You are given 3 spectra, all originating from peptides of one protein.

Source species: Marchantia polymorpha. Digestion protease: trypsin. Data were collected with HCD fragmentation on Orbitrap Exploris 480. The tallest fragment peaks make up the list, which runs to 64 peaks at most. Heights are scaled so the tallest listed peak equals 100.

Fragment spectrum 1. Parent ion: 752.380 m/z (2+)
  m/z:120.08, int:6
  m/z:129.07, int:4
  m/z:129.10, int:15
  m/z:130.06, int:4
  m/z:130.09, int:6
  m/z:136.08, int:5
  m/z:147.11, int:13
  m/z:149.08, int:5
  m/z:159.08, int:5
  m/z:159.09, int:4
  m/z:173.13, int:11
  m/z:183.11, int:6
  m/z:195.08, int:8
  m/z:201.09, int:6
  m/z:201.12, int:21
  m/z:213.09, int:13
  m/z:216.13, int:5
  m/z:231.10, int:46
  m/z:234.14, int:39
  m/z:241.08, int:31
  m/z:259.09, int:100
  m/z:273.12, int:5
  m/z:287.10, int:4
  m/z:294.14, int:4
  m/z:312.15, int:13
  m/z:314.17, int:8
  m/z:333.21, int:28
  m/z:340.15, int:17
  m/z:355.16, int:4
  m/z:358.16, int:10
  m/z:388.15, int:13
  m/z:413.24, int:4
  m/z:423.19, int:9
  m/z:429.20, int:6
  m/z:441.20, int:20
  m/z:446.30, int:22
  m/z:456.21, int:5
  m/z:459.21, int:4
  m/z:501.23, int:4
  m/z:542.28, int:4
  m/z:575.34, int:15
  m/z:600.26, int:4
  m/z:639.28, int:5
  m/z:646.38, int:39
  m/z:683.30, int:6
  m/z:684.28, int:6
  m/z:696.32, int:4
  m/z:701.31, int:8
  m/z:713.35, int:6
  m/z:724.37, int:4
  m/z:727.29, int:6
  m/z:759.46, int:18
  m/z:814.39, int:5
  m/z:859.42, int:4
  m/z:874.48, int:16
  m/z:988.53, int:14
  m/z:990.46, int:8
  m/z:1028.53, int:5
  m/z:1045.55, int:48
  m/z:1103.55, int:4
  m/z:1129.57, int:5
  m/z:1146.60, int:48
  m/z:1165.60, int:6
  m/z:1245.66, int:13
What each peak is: 147.11 [y_1] | 234.14 [y_2] | 333.21 [y_3] | 446.30 [y_4] | 575.34 [y_5] | 646.38 [y_6] | 759.46 [y_7] | 874.48 [y_8] | 988.53 [y_9] | 1045.55 [y_10] | 1146.60 [y_11] | 1245.66 [y_12] | 259.09 [b_2] | 358.16 [b_3] | 459.21 [b_4] | 129.10 [y_1-18] | 130.09 [y_1-17] | 216.13 [y_2-18] | 1028.53 [y_10-17] | 1129.57 [y_11-17] | 241.08 [b_2-18] | 340.15 [b_3-18] | 441.20 [b_4-18] | 727.29 [b_7-18] | 231.10 [a_2] | 159.08 [internal-TG] | 173.13 [internal-VT-28] | 183.11 [internal-VT-18] | 201.09 [internal-AE] | 201.12 [internal-VT] | 273.12 [internal-TGN] | 287.10 [internal-GND] | 314.17 [internal-IAE] | 388.15 [internal-TGND] | 413.24 [internal-AEIV] | 429.20 [internal-DIAE]
Proposed peptide: EEVTGNDIAEIVSK, confident

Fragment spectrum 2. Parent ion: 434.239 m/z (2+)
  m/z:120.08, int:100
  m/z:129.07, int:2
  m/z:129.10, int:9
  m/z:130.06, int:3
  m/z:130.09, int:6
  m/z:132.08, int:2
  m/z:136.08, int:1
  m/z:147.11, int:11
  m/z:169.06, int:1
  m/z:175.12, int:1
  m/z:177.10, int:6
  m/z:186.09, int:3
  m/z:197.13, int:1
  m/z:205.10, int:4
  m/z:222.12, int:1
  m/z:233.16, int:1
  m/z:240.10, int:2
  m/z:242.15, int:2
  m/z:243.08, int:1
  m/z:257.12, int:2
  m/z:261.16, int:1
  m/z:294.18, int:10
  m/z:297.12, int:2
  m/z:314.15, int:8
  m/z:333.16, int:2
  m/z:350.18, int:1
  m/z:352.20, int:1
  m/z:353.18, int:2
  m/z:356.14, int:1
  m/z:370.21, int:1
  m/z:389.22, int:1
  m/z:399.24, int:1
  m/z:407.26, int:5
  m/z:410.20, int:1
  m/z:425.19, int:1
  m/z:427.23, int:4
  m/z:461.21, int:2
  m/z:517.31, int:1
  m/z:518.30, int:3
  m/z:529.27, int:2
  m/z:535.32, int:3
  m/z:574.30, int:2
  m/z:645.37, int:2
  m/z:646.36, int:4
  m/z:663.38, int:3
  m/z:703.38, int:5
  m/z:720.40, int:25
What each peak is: 147.11 [y_1] | 294.18 [y_2] | 407.26 [y_3] | 535.32 [y_4] | 663.38 [y_5] | 720.40 [y_6] | 205.10 [b_2] | 333.16 [b_3] | 461.21 [b_4] | 574.30 [b_5] | 129.10 [y_1-18] | 130.09 [y_1-17] | 517.31 [y_4-18] | 518.30 [y_4-17] | 646.36 [y_5-17] | 703.38 [y_6-17] | 177.10 [a_2] | 186.09 [internal-GQ] | 242.15 [internal-QL] | 257.12 [internal-QQ] | 314.15 [internal-GQQ] | 370.21 [internal-QQL] | 389.22 [internal-QLF] | 427.23 [internal-GQQL] | 120.08 [imm. F]
Proposed peptide: FGQQLFK, confident

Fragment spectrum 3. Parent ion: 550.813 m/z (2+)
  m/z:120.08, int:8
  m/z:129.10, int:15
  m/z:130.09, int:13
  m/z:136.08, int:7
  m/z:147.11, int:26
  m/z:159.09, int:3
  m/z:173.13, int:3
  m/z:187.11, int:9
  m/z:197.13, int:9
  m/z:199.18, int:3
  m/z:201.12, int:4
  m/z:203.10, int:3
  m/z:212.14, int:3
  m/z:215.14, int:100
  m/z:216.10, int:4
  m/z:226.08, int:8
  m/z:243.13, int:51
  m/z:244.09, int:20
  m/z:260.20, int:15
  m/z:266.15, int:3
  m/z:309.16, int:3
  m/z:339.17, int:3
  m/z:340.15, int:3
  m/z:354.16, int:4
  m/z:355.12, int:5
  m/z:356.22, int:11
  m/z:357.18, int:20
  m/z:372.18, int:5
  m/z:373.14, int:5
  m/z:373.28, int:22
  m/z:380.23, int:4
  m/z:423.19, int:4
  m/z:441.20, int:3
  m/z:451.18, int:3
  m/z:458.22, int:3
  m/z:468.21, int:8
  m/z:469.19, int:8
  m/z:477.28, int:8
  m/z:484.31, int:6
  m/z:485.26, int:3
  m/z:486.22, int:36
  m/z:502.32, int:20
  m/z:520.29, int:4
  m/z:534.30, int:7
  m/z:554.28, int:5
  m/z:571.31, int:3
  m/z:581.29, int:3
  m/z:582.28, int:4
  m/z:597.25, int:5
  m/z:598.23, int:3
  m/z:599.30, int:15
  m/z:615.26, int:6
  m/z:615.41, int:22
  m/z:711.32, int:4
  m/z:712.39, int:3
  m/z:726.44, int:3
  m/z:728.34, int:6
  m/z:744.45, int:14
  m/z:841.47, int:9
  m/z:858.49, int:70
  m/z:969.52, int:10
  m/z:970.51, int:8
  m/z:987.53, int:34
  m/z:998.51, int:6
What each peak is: 147.11 [y_1] | 260.20 [y_2] | 373.28 [y_3] | 502.32 [y_4] | 615.41 [y_5] | 744.45 [y_6] | 858.49 [y_7] | 987.53 [y_8] | 243.13 [b_2] | 357.18 [b_3] | 486.22 [b_4] | 599.30 [b_5] | 728.34 [b_6] | 129.10 [y_1-18] | 130.09 [y_1-17] | 484.31 [y_4-18] | 726.44 [y_6-18] | 841.47 [y_7-17] | 969.52 [y_8-18] | 970.51 [y_8-17] | 485.26 [y_8-18^2] | 339.17 [b_3-18] | 340.15 [b_3-17] | 468.21 [b_4-18] | 469.19 [b_4-17] | 581.29 [b_5-18] | 582.28 [b_5-17] | 711.32 [b_6-17] | 215.14 [a_2] | 458.22 [a_4] | 571.31 [a_5] | 216.10 [internal-EN-28] | 226.08 [internal-EN-18] | 244.09 [internal-EN] | 354.16 [internal-ELE-18] | 355.12 [internal-ENE-18] | 356.22 [internal-LEL] | 372.18 [internal-ELE] | 373.14 [internal-ENE]
Proposed peptide: LENELELLK, confident

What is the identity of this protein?
Clp R domain-containing protein (AXG93_2528s1600, A0A176WPN8).

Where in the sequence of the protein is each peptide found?
FGQQLFK (227-233), LENELELLK (550-558), EEVTGNDIAEIVSK (639-652).

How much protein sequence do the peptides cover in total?
Coverage by residue: 30 of 1006 (3%).